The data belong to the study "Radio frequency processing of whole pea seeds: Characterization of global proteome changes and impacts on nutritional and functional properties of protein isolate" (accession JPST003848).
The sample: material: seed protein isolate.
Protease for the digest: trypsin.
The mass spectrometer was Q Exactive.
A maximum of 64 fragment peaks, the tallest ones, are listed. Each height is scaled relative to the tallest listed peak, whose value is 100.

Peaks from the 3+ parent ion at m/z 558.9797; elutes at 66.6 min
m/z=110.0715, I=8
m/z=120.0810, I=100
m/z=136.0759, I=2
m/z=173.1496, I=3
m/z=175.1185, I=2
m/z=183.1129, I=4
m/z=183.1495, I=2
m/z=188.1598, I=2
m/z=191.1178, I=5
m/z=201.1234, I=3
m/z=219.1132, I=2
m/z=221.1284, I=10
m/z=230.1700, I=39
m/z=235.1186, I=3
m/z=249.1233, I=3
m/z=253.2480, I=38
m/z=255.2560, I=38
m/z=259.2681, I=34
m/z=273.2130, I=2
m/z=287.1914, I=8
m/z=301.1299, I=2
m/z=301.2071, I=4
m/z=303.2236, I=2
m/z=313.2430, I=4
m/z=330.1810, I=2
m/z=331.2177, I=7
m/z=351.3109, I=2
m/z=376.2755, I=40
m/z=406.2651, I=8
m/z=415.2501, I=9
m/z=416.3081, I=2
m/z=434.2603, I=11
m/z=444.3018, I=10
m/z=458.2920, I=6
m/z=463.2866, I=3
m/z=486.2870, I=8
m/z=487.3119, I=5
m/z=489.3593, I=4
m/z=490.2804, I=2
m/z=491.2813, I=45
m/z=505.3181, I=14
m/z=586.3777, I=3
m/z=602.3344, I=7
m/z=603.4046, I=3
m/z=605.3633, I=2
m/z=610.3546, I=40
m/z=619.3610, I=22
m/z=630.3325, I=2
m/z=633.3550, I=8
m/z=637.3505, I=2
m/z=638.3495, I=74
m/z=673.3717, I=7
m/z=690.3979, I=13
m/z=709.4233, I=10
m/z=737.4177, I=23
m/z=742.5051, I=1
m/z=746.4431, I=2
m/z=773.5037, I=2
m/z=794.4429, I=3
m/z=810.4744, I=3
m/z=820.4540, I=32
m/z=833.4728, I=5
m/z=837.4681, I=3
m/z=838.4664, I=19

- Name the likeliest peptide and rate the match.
  [+229.1629]-GFGFVTFANEK[+229.1629] - 0.99

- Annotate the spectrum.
  376.2755 [y1], 505.3181 [y2], 619.3610 [y3], 690.3979 [y4], 837.4681 [y5], 287.1914 [b1], 434.2603 [b2], 491.2813 [b3], 638.3495 [b4], 737.4177 [b5], 838.4664 [b6], 487.3119 [y2-H2O], 602.3344 [y3-NH3], 673.3717 [y4-NH3], 820.4540 [b6-H2O], 406.2651 [a2], 463.2866 [a3], 610.3546 [a4], 709.4233 [a5], 810.4744 [a6], 183.1129 [VT-H2O internal], 191.1178 [FA-CO internal], 201.1234 [VT internal], 219.1132 [FA internal], 221.1284 [TF-CO internal], 249.1233 [TF internal], 120.0810 [immonium F], 230.1700 [intact tag]